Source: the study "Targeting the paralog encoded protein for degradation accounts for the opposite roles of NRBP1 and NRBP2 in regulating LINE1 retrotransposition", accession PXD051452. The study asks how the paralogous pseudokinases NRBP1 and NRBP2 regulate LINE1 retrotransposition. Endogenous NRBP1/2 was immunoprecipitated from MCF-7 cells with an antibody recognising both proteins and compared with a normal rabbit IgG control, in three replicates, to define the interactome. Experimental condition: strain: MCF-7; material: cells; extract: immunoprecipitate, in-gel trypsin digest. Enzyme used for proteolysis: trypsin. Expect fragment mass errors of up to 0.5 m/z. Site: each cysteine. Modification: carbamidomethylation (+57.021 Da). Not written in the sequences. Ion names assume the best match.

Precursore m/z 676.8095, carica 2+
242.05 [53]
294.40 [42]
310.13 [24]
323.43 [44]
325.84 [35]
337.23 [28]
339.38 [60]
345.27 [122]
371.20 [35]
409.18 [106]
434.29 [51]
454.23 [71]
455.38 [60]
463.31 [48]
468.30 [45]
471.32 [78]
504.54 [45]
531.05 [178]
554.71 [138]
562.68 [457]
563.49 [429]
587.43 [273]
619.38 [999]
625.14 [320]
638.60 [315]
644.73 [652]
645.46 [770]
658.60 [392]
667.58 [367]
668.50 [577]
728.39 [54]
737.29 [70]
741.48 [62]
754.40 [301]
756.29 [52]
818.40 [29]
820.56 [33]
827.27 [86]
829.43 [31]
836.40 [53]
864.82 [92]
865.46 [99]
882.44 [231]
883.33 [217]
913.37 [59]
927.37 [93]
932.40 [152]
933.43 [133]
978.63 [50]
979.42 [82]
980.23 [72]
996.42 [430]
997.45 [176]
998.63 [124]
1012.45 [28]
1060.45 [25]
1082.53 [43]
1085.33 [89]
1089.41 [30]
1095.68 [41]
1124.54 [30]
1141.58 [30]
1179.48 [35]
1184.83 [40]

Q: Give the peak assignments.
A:
339.38,b3-H2O
409.18,y3
454.23,b4-NH3
471.32,b4
562.68,y9^2
619.38,y10^2
625.14,y5
667.58,p-H2O^2
728.39,b6
737.29,y6-NH3
754.40,y6
865.46,y7-NH3
882.44,y7
927.37,b8-NH3
979.42,y8-NH3
996.42,y8
997.45,y8+i
1124.54,y9

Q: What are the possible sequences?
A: {"DLKNQESESM(ox)R": "99%"}

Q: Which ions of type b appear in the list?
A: b4 and b6.

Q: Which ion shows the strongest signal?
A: The peak at m/z 619.38 is the ion y10^2, which here means the last 10 residues (LKNQESESMR), charge 2+.

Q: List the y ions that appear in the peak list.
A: y3, y5, y6, y7, y8, y9 and y10.